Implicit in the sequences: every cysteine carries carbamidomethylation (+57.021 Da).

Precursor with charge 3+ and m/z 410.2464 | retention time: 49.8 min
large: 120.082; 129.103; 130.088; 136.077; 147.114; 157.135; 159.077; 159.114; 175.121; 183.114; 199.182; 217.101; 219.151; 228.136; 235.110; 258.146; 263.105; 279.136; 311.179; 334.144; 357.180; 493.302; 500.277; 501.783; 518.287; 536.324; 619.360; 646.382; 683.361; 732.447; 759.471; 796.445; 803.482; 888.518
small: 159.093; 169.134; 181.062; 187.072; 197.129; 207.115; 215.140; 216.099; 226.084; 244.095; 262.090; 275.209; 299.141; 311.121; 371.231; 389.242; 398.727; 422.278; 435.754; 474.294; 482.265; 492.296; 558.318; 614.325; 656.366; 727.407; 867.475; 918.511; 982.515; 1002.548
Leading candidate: ILNELKEIEK, probability 99%
Elemental formula: C55H97N13O18 | Calculated mass: 1227.7075 Da | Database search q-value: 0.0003 | Neutral mass: 1227.717 Da
Fragment assignments: 129.103: y1-H2O; 130.088: y1-NH3; 147.114: y1; 199.182: a2; 258.146: y2-H2O; 357.180: int(LNE); 371.231: y3-H2O; 389.242: y3; 435.754: y7-H2O++; 500.277: y4-H2O; 501.783: y8++; 518.287: y4; 558.318: y9++; 646.382: y5; 759.471: y6; 888.518: y7; 1002.548: y8
Likely interfering peptide: VFDAIM(+15.99)NFKK, 3+, precursor 410.22. Ions: 275.209: y2; 422.278: y3; 536.324: y4; 683.361: y5; 796.445: y6; 982.515: y8

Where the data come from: Digestion was done with trypsin. The instrument in this experiment was Orbitrap Fusion Lumos; ions were fragmented by HCD.